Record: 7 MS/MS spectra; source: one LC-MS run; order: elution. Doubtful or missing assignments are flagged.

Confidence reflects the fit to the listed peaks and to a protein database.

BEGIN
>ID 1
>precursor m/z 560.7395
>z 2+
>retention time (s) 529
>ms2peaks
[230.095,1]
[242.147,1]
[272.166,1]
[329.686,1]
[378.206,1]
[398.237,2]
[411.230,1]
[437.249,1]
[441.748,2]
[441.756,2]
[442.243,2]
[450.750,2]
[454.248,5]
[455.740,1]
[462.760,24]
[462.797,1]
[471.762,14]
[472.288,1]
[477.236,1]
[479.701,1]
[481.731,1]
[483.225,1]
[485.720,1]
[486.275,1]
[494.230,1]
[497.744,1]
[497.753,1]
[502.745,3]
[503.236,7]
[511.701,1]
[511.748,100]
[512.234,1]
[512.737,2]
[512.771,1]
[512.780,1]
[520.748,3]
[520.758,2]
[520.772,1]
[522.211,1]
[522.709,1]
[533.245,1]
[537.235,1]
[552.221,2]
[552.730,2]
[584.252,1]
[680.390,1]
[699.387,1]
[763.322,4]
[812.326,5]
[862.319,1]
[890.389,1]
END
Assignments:
- y7++, 477.236
- y4-H3PO4, 486.275
- parent-H3PO4++, 511.748
- b4, 537.235
- parent-NH3++, 552.221
- y4, 584.252
- y6-H3PO4, 699.387
Sequences that fit:
1. S(+79.97)RGRS(+79.97)LER [90%]
Monoisotopic mass: 1119.4587 Da
Protein: Tight junction protein 2 (TJP2, Q9UDY2)

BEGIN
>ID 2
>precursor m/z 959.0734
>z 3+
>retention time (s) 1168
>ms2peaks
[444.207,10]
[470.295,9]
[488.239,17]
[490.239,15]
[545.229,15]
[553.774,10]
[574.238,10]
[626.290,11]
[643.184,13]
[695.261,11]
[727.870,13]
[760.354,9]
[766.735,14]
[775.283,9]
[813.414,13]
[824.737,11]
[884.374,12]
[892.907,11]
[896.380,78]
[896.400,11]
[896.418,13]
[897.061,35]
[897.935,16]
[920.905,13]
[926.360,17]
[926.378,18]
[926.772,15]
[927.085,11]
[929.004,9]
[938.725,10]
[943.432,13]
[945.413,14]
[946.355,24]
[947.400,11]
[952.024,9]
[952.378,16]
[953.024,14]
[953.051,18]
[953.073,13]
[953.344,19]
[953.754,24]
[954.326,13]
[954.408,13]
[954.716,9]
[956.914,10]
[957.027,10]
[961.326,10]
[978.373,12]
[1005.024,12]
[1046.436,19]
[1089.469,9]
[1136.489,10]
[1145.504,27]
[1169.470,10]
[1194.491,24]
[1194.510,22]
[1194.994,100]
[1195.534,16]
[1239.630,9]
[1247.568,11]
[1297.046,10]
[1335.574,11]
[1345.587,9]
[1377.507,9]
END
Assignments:
- b5, 488.239
- y25+++, 896.380
- b10, 943.432
- parent-H2O+++, 953.073
- y22-H3PO4++, 1145.504
- y22++, 1194.491
- y25-NH3++, 1335.574
Sequences that fit:
1. TSPTTPEASATNSPC(+57.02)TS(+79.97)KPAT(+79.97)PAPSEK [10%]
2. TSPTTPEASATNSPC(+57.02)TSKPAT(+79.97)PAPS(+79.97)EK [10%]
3. TSPTTPEASATNS(+79.97)PC(+57.02)TS(+79.97)KPATPAPSEK [10%]
4. TSPTTPEASATNS(+79.97)PC(+57.02)TSKPAT(+79.97)PAPSEK [10%]

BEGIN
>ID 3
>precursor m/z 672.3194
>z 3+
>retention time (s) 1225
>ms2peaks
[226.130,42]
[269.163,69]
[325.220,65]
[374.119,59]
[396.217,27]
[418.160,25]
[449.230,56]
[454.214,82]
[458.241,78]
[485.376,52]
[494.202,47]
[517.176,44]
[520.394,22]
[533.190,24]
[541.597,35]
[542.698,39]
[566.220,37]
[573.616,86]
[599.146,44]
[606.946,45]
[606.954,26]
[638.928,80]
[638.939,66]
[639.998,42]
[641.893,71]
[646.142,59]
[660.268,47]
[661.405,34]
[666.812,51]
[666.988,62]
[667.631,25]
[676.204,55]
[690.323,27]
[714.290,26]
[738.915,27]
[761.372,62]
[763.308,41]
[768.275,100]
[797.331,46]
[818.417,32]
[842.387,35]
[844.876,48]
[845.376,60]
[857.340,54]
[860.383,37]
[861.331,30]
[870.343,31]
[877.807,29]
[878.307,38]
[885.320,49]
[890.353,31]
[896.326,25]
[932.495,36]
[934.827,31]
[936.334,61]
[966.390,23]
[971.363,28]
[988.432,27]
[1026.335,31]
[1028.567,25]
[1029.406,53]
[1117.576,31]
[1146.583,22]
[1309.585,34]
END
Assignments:
- b4-H3PO4, 396.217
- b8-H2O++, 449.230
- b8++, 458.241
- b4, 494.202
- b6, 690.323
- y12++, 761.372
- b7, 818.417
- y13++, 844.876
- y13++ 13C, 845.376
- y6, 890.353
- b9, 1028.567
Sequences that fit:
1. KPTS(+79.97)PVKPIPQNTEY(+79.97)R [70%]
2. KPTS(+79.97)PVKPIPQNT(+79.97)EYR [10%]
3. KPT(+79.97)SPVKPIPQNTEY(+79.97)R [5%]
Protein: Adenomatous polyposis coli protein (APC, P25054)
Position in protein: 1771-1786

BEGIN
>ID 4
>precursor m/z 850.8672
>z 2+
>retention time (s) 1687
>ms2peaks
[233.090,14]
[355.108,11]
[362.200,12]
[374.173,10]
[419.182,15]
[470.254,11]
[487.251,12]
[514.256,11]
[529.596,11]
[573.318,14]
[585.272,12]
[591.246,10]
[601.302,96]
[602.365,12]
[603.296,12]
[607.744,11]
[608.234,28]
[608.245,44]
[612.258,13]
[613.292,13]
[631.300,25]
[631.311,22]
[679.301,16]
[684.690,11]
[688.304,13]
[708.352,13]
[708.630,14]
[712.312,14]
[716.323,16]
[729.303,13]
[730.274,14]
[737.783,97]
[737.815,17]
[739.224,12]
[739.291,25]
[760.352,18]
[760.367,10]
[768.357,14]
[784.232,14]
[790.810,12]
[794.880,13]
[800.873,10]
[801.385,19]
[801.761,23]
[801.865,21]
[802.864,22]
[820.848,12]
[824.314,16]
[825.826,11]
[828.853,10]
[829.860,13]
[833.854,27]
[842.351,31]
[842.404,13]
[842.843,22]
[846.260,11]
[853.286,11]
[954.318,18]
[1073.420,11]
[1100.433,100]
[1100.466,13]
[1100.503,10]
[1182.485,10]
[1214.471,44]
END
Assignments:
- y3, 362.200
- internal LME, 374.173
- b4, 487.251
- b5, 601.302
- y10++, 607.744
- y6-H2O, 613.292
- y6, 631.300
- y12++, 737.783
- y7, 760.352
- parent-H3PO4++, 801.865
- parent-NH3++, 842.351
- y9, 1100.433
- y10, 1214.471
Sequences that fit:
1. LLMENPY(+79.97)EGPDSQK [90%]
Monoisotopic mass: 1699.7165 Da
Protein: Sister chromatid cohesion protein DCC1 (DSCC1, Q9BVC3)
Position in protein: 141-154

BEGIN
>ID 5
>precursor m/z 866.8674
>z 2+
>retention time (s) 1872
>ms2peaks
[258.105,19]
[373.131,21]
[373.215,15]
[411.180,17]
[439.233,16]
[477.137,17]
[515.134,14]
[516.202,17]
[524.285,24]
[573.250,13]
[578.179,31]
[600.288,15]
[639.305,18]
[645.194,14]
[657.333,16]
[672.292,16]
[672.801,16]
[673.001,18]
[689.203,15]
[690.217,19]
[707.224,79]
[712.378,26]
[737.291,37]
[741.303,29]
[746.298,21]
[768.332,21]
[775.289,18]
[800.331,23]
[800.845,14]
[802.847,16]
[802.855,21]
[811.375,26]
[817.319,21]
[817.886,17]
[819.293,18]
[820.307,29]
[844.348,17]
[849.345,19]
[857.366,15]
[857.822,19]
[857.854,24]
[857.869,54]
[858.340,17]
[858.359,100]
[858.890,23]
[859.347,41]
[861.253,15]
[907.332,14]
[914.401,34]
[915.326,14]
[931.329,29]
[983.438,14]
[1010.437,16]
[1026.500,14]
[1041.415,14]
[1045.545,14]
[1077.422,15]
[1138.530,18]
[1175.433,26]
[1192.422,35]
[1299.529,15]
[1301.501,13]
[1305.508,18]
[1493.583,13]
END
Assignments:
- b4-NH3, 411.180
- y3, 578.179
- b6-NH3, 639.305
- y4-H2O, 689.203
- y4, 707.224
- y11-H2O++, 737.291
- y11++, 746.298
- b7-NH3, 768.332
- y12++, 802.847
- parent-H3PO4++, 817.886
- y5, 820.307
- parent-H2O++, 857.854
- parent-NH3++, 858.359
- y6-NH3, 931.329
- b9, 1026.500
- y7, 1077.422
- b10-NH3, 1138.530
- y8, 1192.422
- y9, 1305.508
Sequences that fit:
1. QIGEIDEQIEC(+57.02)Y(+79.97)R [99%]
Monoisotopic mass: 1731.7175 Da
Protein: Zinc finger protein 830 (ZNF830, Q96NB3)
Position in protein: 304-316

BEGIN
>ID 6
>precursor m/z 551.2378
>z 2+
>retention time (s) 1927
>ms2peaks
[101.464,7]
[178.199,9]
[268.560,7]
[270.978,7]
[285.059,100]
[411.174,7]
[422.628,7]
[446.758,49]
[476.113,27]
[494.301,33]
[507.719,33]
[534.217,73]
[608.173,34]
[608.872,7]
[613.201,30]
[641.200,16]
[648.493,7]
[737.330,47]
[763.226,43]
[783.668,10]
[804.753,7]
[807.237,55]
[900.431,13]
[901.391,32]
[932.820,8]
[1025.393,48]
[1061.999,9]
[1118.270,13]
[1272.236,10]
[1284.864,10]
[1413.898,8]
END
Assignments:
- y4, 494.301
- y7++, 507.719
- b4, 608.173
- y5, 737.330
Sequences that fit:
1. SNYY(+79.97)SFIK [90%]
Monoisotopic mass: 1100.4580 Da
Protein: Abnormal spindle-like microcephaly-associated protein (ASPM, Q8IZT6)
Position in protein: 459-466

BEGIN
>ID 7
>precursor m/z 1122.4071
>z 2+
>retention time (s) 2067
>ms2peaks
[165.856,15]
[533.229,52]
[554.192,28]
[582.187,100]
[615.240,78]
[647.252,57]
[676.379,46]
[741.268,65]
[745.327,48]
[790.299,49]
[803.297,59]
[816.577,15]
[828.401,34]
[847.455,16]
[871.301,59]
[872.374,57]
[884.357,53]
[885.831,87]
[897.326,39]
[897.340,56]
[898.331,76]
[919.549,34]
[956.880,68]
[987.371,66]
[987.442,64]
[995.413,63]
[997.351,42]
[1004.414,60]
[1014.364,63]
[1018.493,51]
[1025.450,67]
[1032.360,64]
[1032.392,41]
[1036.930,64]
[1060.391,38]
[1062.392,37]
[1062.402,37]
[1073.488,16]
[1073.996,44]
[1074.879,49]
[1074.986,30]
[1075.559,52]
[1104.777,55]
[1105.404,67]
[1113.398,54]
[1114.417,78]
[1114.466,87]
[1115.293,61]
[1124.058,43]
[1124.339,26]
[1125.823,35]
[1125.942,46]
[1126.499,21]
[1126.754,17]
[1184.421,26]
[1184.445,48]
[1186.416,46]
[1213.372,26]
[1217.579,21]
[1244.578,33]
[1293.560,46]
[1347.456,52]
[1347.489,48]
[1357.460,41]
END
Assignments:
- b5, 554.192
- y5, 647.252
- b8, 897.326
- a9, 1032.392
- b9, 1060.391
- parent-H2O++, 1113.398
- y10, 1184.421
- y11, 1347.489
Sequences that fit:
1. SMGYDDLDYGMM(+15.99)SDY(+79.97)GTAR [30%]
2. SMGYDDLDYGM(+15.99)MSDY(+79.97)GTAR [25%]

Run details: Organism(s): Homo sapiens. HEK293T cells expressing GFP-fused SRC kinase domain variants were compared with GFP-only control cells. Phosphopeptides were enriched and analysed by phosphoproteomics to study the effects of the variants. Lysate digested with EasyPep Mini kit; phosphopeptides enriched with High-Select TiO2 kit; LC-MS/MS. Recorded for this sample: strain: HEK293T; material: cell lysate; extract: TiO2 phosphopeptide enrichment. The proteins underwent trypsin digestion.